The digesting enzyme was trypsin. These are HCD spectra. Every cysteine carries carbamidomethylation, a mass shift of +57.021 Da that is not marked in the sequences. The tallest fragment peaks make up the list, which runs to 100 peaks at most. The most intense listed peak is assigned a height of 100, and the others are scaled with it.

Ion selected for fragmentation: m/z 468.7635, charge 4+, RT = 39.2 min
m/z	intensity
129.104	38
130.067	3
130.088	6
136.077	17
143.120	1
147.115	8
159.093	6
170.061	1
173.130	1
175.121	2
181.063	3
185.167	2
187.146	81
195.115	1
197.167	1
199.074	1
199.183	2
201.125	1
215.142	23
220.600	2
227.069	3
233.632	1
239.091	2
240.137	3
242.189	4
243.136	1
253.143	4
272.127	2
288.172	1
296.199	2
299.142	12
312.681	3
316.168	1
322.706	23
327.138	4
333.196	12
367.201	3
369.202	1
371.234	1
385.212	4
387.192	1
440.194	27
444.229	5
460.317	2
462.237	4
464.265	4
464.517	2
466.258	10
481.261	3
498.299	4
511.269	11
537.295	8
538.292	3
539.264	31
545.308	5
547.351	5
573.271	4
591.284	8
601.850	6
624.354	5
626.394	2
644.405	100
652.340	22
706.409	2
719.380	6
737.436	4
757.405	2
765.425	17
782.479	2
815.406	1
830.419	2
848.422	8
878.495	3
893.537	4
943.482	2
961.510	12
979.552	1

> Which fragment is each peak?
y1 +K 147.115; y2 +W 333.196; y3 +E 462.237; y4 +E 591.284; y5 +K 719.380; y6 +E 848.422; y7 +I 961.510; y7^2 481.261; y8^2 +K 545.308; y9^2 +L 601.850; y1-H2O 129.104; y1-NH3 130.088; y2-NH3 316.168; y3-H2O 444.229; y4-H2O 573.271; y6-H2O 830.419; b2-H2O 227.069; b4-H2O 440.194; b4-H2O^2 220.600; b5-H2O 539.264; b8-H2O 893.537; p-H2O^4 464.265; internal KIE 371.234; internal EKE 387.192; immonium W 159.093; p-H2O^4 iso1 464.517

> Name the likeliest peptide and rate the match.
EDGRVILKIEKEEWK (very strong)

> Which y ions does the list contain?
y1, y2, y3, y4, y5, y6, y7, y8 and y9.